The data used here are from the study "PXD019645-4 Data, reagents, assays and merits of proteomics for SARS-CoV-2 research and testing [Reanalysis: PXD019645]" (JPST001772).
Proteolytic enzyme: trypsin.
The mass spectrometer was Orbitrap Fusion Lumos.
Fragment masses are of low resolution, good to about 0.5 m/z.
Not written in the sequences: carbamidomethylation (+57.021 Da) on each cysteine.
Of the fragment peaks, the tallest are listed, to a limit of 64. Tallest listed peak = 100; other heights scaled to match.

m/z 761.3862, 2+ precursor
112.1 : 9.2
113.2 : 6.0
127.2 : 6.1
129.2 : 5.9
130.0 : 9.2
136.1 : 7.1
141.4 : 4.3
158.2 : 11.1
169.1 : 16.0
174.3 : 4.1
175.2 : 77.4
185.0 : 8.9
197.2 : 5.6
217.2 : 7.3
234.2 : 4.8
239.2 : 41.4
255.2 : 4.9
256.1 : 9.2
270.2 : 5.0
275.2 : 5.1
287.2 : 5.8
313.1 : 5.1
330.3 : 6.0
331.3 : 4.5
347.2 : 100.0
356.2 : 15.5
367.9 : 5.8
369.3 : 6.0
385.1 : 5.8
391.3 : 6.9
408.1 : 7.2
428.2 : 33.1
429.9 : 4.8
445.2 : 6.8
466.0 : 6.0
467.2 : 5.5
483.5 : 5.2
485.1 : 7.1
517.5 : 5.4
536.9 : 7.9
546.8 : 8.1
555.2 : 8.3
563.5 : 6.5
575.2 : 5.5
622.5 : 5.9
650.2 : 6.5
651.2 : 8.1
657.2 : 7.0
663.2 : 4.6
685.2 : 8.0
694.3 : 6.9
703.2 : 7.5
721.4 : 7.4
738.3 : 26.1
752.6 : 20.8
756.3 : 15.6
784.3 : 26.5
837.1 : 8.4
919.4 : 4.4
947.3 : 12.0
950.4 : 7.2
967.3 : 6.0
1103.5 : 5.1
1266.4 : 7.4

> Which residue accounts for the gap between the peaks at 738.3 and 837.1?
The observed gap, 98.8, agrees with the residue mass of valine (V), 99.1.

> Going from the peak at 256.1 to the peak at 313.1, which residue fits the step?
Taking the difference yields 57.0, in agreement with glycine (G), residue mass 57.0.

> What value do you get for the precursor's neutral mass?
First m/z − 1.00728, then × 2: 1520.758 Da.

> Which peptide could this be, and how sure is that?
VRGDGSIVYLDGDR
Match probability: 99%

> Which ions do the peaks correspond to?
y1 (175.2) | y3 (347.2) | y5 (575.2) | y6 (738.3) | y7 (837.1) | y8 (950.4) | y12 (1266.4) | b2 (256.1) | b3 (313.1) | b4 (428.2) | b5 (485.1) | b7 (685.2) | b8 (784.3) | b9 (947.3) | y4-NH3 (445.2) | b2-NH3 (239.2) | b6-NH3 (555.2) | a8 (756.3) | a9 (919.4) | precursor-H2O 2+ (752.6) | imm(Y) (136.1)

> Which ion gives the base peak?
The peak at m/z 347.2 belongs to y3, i.e. the last 3 residues (GDR), charge 1+.

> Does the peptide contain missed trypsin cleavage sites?
Yes; the enzyme missed 1, after R2.

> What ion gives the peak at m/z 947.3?
m/z 947.3: b9, the first 9 residues (VRGDGSIVY), charge 1+.

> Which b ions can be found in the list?
b2, b3, b4, b5, b7, b8 and b9.